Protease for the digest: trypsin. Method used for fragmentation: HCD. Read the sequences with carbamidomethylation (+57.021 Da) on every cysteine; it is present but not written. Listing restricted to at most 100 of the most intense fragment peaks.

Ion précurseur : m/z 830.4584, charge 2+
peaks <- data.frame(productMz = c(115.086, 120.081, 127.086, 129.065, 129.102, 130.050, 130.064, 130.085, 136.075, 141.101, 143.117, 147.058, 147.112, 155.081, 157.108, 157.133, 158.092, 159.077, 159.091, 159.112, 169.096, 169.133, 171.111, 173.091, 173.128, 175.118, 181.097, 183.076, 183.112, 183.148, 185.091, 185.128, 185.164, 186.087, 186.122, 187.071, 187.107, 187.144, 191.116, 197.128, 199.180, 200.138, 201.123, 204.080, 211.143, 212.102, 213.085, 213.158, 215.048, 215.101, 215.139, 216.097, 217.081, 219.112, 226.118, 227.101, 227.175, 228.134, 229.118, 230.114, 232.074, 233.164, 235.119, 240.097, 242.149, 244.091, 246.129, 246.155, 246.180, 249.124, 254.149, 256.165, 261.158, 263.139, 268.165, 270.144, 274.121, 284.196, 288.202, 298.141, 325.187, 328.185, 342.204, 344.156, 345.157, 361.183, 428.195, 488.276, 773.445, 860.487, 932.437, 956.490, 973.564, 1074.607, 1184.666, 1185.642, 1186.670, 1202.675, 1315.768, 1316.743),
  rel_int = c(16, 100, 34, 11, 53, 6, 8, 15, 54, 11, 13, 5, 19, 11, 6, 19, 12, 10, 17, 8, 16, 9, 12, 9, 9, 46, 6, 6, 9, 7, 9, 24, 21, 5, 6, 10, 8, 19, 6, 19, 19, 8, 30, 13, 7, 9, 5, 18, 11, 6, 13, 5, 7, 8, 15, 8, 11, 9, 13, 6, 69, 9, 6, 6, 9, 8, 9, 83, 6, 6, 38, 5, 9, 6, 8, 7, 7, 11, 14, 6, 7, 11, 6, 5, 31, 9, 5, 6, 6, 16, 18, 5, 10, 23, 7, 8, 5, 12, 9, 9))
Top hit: ACLLQTLSSLVLDAR
Est. probability: 0.99
Could also be: none
Mods: only the fixed ones
Molecular formula: C71H126N20O23S
Precursor mass error: -0.2 ppm
Intensity explained: 27%
Bonds covered: 11 of 14
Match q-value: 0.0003
Precursor neutral mass: 1658.902 Da
Peak labels: 175.118 (y1), 246.155 (y2), 361.183 (y3), 773.445 (y7), 860.487 (y8), 973.564 (y9), 1074.607 (y10), 1202.675 (y11), 1315.768 (y12), 232.074 (b2), 345.157 (b3), 1186.670 (b11), 157.108 (y1-H2O), 158.092 (y1-NH3), 344.156 (y3-NH3), 1184.666 (y11-H2O), 1185.642 (y11-NH3), 956.490 (b9-H2O), 204.080 (a2), 328.185 (VLD internal)